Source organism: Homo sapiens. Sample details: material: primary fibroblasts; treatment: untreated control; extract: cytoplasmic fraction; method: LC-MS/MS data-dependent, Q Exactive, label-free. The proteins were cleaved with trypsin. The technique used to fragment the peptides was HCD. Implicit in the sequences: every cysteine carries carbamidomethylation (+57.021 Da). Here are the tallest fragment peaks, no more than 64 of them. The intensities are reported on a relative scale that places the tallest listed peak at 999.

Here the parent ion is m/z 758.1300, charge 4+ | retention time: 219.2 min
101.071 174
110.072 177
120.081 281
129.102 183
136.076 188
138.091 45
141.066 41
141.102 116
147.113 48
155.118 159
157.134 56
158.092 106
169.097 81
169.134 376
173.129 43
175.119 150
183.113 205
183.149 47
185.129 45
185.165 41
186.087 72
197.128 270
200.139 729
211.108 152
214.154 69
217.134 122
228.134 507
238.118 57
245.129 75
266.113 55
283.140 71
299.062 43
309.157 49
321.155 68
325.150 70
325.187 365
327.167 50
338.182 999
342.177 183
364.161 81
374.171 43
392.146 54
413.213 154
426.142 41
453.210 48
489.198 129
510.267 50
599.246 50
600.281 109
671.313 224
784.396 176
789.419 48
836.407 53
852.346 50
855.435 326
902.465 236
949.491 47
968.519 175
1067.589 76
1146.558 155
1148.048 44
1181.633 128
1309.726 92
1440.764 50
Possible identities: {"NLNAPVQPFEDPEHMKNVIALAFDYR with an M+1 precursor": "90%"}
Matched intensity: 85% | From protein: Prolow-density lipoprotein receptor-related protein 1 (LRP1, Q07954) | Organism: Homo sapiens | Observed mass: 3028.491 Da (M+1 peak) | Order taken from the database: N1-L2, V6-Q7, P8-D11, P12-E13
Peak annotations: 175.119: y1 | 338.182: y2 | 453.210: y3 | 600.281: y4 | 671.313: y5 | 784.396: y6 | 855.435: y7 | 968.519: y8 | 1067.589: y9 | 1181.633: y10 | 1309.726: y11 | 1440.764: y12 | 789.419: y13++ | 902.465: y15++ | 1146.558: y19++ | 228.134: b2 | 342.177: b3 | 413.213: b4 | 510.267: b5 | 158.092: y1-NH3 | 321.155: y2-NH3 | 211.108: b2-NH3 | 325.150: b3-NH3 | 200.139: a2 | 141.102: internal AP-CO | 157.134: internal IA-CO | 169.097: internal AP | 169.134: internal PV-CO | 185.129: internal IA | 186.087: internal NA | 197.128: internal PV | 217.134: internal PF-CO | 245.129: internal PF | 283.140: internal NAP | 325.187: internal PVQ | 364.161: internal PEH | 374.171: internal PFE | 392.146: internal FED | 489.198: internal PFED | 101.071: imm Q | 110.072: imm H | 120.081: imm F | 136.076: imm Y